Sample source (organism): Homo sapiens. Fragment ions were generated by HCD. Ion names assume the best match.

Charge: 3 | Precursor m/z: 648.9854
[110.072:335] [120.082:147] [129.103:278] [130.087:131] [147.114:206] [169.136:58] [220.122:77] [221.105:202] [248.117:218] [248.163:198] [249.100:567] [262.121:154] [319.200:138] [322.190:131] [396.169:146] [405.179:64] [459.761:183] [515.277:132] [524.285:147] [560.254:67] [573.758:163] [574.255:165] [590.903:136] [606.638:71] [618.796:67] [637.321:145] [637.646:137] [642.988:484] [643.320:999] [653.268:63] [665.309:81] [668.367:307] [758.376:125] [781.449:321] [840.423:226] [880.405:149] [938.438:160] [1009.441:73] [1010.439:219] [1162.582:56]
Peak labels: immonium H 110.072; immonium F 120.082; y1-H2O 129.103; y1-NH3 130.087; y1 147.114; b2-H2O 248.117; y2 248.163; b2-NH3 249.100; y3 319.200; b3-NH3 396.169; FQE internal 405.179; y8²⁺ 459.761; y9-H2O²⁺ 515.277; y9²⁺ 524.285; b9-H2O²⁺ 573.758; b9-NH3²⁺ 574.255; parent-H2O³⁺ 642.988; parent-NH3³⁺ 643.320; b5-NH3 653.268; y6 668.367; y13-NH3²⁺ 758.376; y7 781.449; y14²⁺ 840.423; b7-H2O 880.405; b8-H2O 1009.441; b8-NH3 1010.439; y10 1162.582
Assignment: QHFQELDEHISYVATK [very likely, 90%]
PTMs: none; Theoretical neutral mass: 1943.9377 Da; Precursor mass error: -1.7 ppm; From protein: Exocyst complex component 5 (EXOC5, O00471); Measured neutral mass: 1943.934 Da; Order not shown by the fragments: Q1-H2, F3-L6, S11-V13